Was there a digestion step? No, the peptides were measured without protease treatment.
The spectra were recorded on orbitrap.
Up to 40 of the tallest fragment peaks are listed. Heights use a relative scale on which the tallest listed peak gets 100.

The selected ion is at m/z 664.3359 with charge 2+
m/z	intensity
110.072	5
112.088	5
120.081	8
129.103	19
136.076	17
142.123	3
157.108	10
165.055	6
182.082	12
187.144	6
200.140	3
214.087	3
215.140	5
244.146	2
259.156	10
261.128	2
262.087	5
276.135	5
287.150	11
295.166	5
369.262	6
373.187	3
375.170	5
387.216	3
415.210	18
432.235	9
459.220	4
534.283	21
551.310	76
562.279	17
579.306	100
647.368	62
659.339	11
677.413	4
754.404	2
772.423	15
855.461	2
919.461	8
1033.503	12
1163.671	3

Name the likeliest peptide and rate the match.
KSQDTVLM[Oxidation]NLY (confidence 99%)

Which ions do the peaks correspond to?
136.076 [imm Y] | 182.082 [y1] | 295.166 [y2] | 459.220 [b4] | 659.339 [b6] | 772.423 [b7] | 855.461 [b8-CH4SO] | 919.461 [b8] | 1033.503 [b9]

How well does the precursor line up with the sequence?
With a calculated m/z of 664.3318, the error comes to +6.2 ppm.

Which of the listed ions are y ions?
y1 and y2.